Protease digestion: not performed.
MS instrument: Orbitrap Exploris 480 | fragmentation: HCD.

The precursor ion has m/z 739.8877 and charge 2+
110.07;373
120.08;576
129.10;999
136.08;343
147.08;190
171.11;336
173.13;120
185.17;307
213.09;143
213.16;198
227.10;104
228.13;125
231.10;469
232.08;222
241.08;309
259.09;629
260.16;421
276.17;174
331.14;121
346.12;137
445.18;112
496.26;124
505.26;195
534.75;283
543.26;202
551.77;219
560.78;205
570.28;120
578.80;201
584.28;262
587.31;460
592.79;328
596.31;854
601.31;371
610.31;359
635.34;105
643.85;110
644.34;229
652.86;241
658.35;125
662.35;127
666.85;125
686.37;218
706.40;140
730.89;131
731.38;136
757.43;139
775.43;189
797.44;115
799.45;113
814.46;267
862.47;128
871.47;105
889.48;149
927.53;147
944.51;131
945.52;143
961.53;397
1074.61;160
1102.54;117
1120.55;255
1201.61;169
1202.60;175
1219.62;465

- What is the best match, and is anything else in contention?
  - EEFKKLNCQVIGA | 0.99

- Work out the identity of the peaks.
  * 259.09 = b2
* 120.08 = immonium F
* 231.10 = a2
* 1219.62 = b10
* 260.16 = y3
* 601.31 = b10-H2O²⁺
* 610.31 = b10²⁺
* 171.11 = internal-IG
* 241.08 = b2-H2O
* 185.17 = internal-VI-CO
* 1120.55 = b9
* 644.34 = b5-H2O
* 232.08 = internal-CQ
* 551.77 = b9-H2O²⁺
* 560.78 = b9²⁺
* 213.16 = internal-VI
* 147.08 = y2
* 775.43 = b6
* 1202.60 = b10-NH3
* 276.17 = internal-FK
* 1201.61 = b10-H2O
* 889.48 = b7
* 945.52 = y9
* 757.43 = b6-H2O
* 346.12 = internal-NCQ
* 731.38 = p-H2O²⁺+i
* 730.89 = p-H2O²⁺
* 662.35 = b5
* 666.85 = b11²⁺
* 228.13 = internal-LN
* 331.14 = internal-LNC
* 1102.54 = b9-H2O
* 445.18 = internal-NCQV
* 871.47 = b7-H2O